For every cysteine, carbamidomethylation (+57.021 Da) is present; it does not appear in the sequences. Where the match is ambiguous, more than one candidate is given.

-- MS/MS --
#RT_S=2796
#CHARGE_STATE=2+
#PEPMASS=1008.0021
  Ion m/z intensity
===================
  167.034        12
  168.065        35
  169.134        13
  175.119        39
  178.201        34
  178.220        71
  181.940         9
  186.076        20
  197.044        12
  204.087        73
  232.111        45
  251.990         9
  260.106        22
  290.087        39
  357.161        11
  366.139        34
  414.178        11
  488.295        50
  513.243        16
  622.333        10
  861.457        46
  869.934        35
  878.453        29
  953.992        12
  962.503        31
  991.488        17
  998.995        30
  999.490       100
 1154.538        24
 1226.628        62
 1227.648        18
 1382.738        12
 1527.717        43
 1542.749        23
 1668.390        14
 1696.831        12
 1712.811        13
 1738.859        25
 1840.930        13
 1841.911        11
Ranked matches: {"CVPVCGVPREPFEGKQR": 0.90}
Modified residues: only the fixed ones
Molecular formula: C86H139N27O25S2
Error: +1.0 ppm
Explained intensity: 56%
Bonds covered: 7 of 16
Taxon: Macaca mulatta
Marked peaks: 175.12 y1; 232.11 a2; 260.11 b2; 357.16 b3; 414.18 internal PVCG; 488.30 y4; 622.33 y10 2+; 861.46 y7; 869.93 y15-NH3 2+; 878.45 y15 2+; 999.00 precursor-H2O 2+; 999.49 precursor-NH3 2+; 1154.54 b10; 1226.63 y10-NH3; 1382.74 y12-NH3; 1527.72 b13; 1542.75 y13-NH3; 1712.81 b15; 1738.86 y15-NH3

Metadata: Sample source (organism): Macaca mulatta. Aged female rhesus monkeys received a cortical injury to the hand area of primary motor cortex and were given intravenous vehicle (PBS) or mesenchymal stromal cell-derived extracellular vesicles; brain tissue, CSF and plasma proteomes were profiled over time. These runs are depleted plasma collected 14 days after injury, before the second infusion, from six monkeys. Conditions of this sample: material: depleted plasma; health: cortical injury of primary motor cortex; time: 14 days after injury (before second infusion). Protein cleavage by trypsin. Instrument: Orbitrap Fusion Lumos, HCD.